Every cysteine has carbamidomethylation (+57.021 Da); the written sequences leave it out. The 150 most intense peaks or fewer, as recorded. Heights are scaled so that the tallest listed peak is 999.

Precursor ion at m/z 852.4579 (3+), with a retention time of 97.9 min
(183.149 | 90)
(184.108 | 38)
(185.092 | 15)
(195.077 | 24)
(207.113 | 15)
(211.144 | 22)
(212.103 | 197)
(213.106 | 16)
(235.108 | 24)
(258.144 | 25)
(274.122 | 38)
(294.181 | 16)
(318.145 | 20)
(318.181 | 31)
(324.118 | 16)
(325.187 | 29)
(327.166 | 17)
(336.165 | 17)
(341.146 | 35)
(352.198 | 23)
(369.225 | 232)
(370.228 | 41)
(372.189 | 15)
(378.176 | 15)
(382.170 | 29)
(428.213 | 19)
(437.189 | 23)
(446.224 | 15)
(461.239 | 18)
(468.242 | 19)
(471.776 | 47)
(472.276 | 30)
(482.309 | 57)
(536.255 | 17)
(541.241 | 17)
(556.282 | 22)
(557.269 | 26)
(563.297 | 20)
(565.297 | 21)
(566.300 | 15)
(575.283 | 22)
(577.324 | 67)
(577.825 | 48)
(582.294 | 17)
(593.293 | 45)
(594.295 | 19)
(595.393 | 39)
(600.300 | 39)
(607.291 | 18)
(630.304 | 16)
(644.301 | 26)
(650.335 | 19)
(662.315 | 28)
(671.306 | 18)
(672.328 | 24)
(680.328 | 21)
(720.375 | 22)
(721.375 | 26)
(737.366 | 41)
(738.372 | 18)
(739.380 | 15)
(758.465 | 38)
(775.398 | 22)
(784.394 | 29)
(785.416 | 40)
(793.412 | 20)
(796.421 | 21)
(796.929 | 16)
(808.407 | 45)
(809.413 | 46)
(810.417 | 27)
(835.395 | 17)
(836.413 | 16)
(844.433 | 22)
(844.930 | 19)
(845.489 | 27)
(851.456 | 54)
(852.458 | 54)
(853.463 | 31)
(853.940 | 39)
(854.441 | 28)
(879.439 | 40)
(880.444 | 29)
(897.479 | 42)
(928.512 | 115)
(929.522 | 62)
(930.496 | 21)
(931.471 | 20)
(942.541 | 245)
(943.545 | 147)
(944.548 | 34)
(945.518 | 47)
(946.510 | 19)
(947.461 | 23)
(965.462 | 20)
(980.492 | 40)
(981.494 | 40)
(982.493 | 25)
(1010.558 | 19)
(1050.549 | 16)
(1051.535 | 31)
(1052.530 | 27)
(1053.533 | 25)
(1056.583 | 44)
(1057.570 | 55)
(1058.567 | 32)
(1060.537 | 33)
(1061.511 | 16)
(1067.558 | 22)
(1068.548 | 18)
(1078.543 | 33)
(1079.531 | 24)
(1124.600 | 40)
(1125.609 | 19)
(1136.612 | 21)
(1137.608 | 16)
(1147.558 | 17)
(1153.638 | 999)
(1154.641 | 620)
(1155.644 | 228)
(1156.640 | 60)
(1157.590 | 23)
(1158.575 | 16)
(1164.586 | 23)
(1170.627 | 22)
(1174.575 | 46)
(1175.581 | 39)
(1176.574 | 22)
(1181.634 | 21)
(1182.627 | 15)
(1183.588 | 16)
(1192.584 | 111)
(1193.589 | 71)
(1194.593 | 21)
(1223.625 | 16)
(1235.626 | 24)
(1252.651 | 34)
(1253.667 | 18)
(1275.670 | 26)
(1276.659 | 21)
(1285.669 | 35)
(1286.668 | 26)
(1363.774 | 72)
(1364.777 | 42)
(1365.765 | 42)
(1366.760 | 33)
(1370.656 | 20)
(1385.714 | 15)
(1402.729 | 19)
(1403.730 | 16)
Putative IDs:
- FSTSGLSIS(+27.99)GLNPLPNPSYLLPPR [strong]
PTMs: formylation on S9
Theoretical neutral mass: 2554.3431 Da
Matched intensity: 64%
Bond coverage: 15 of 23
Protein: Alpha-internexin (INA, Q16352)
Location: 407-430
Precursor neutral mass: 2554.352 Da
Residues the ladder does not order: F1-S2, T3-L6, S9-G10, P13-L14, P22-R24
Fragment matches: 183.149 (int. PL-CO) | 184.108 (int. NP-CO) | 185.092 (int. PS) | 207.113 (a2) | 211.144 (int. PL) | 212.103 (int. NP) | 213.106 (int. NP M+1) | 235.108 (b2) | 258.144 (int. SGL) | 318.145 (b3-H2O) | 325.187 (int. LNP) | 352.198 (y3-NH3) | 369.225 (y3) | 370.228 (y3 M+1) | 461.239 (int. PSYL) | 471.776 (y8²⁺) | 472.276 (y8²⁺ M+1) | 482.309 (y4) | 565.297 (a6) | 566.300 (a6 M+1) | 575.283 (b6-H2O) | 577.324 (y10²⁺) | 577.825 (y10²⁺ M+1) | 593.293 (b6) | 594.295 (b6 M+1) | 595.393 (y5) | 662.315 (b7-H2O) | 680.328 (b7) | 758.465 (y6) | 775.398 (b8-H2O) | 793.412 (b8) | 845.489 (y7) | 852.458 (prec³⁺) | 942.541 (y8) | 943.545 (y8 M+1) | 944.548 (y8 M+2) | 965.462 (b10) | 1050.549 (a11) | 1056.583 (y9) | 1060.537 (b11-H2O) | 1078.543 (b11) | 1136.612 (y10-NH3) | 1137.608 (y10-NH3 M+1) | 1153.638 (y10) | 1154.641 (y10 M+1) | 1155.644 (y10 M+2) | 1156.640 (y10 M+3) | 1164.586 (a12) | 1174.575 (b12-H2O) | 1175.581 (b12-H2O M+1) | 1176.574 (b12-H2O M+2) | 1192.584 (b12) | 1193.589 (b12 M+1) | 1194.593 (b12 M+2) | 1363.774 (y12) | 1364.777 (y12 M+1) | 1402.729 (b14) | 1403.730 (b14 M+1)

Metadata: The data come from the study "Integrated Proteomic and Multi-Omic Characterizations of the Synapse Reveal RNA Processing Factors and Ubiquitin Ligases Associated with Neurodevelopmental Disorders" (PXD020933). Species in the dataset: Homo sapiens and Mus musculus. The study maps the composition of the excitatory synapse by proteomics of postsynaptic density (PSD) preparations from human iPSC-derived induced neurons and third-trimester fetal human cortex. It also maps the interactors of the neurodevelopmental disorder proteins CUL3 and DDX3X by immunoprecipitation from adult mouse cortex, with IgG as control. Sample details: strain: hiPSC-derived induced neurons; material: induced neurons; time: 3 weeks; extract: postsynaptic density fraction. Cleavage enzyme: trypsin. The mass spectrometer used was Q Exactive, with HCD as the fragmentation method.